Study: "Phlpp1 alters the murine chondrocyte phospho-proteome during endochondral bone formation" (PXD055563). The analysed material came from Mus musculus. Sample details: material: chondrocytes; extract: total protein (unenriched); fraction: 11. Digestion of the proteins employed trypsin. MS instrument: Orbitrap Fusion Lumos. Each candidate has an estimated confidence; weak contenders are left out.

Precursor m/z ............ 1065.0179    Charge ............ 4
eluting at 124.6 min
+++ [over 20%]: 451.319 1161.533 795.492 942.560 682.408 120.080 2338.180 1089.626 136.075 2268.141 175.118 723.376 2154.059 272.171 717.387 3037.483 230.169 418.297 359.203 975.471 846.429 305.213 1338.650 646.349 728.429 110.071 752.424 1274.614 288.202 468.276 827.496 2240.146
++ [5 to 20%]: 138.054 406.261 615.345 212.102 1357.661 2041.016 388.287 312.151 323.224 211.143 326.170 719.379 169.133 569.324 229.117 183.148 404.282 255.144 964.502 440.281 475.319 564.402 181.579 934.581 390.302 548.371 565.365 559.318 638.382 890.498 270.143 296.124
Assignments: 110.071: Imm-H; 120.080: Imm-F; 136.075: Imm-Y; 175.118: y1; 212.102: int. PN; 229.117: int. EV; 255.144: y2-NH3; 272.171: y2; 305.213: tag ion; 359.203: y3; 406.261: b1; 559.318: y5; 569.324: b2; 646.349: y6; 682.408: b3; 717.387: y7; 795.492: b4; 846.429: y8; 942.560: b5; 975.471: y9; 1089.626: b6; 1161.533: y11; 1274.614: y12; 1357.661: y13-CH4SO; 2154.059: b15; 2338.180: b17
Best hit: [TMTpro]-TYLLFFPNDEVMHQNLAYYTAM[Oxidation]LGEEEASSISPR
Certainty: likely, 75%
Not ruled out: [TMTpro]-TYLLFFPNDEVM[Oxidation]HQNLAYYTAMLGEEEASSISPR (long shot, 25%)
Neutral mass: 4256.042 Da